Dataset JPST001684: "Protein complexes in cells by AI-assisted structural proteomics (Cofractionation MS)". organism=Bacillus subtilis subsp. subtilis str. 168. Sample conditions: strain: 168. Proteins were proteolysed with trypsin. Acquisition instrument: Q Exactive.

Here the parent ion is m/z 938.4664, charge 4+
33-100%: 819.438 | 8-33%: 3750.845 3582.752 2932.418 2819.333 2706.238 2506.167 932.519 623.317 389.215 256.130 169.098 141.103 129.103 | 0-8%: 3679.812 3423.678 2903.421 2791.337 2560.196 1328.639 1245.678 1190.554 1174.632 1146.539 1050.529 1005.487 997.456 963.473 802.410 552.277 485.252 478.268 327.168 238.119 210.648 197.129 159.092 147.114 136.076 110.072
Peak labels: y1+ = 147.114 | y3+ = 389.215 | y4+ = 552.277 | y5+ = 623.317 | y7+ = 819.438 | y8+ = 932.519 | y11+ = 1245.678 | y30+ = 3582.752 | y31+ = 3679.812 | b2+ = 169.098 | b3+ = 256.130 | b4+ = 327.168 | b9+ = 1005.487 | b11+ = 1328.639 | b21+ = 2506.167 | b23+ = 2706.238 | b24+ = 2819.333 | b25+ = 2932.418 | y1-H2O+ = 129.103 | y7-NH3+ = 802.410 | b3-H2O+ = 238.119 | b22-NH3+ = 2560.196 | a2+ = 141.103 | a24+ = 2791.337 | precursor+ = 3750.845 | int PV = 197.129 | int AWNL = 485.252 | immonium H = 110.072 | immonium Y = 136.076 | immonium W = 159.092
Interpretation: APSAWNLQHWHFTVFHSDESKAELLPVAYNQK
Certainty: probable, 90%
Could also be: none in contention
Theoretical neutral mass: 3749.8379 Da
Precursor mass error: -0.4 ppm
Bonds covered: 14 of 31
From protein: Putative NAD(P)H nitroreductase YodC (yodC, P81102)
Species: Bacillus subtilis
Measured neutral mass: 3749.836 Da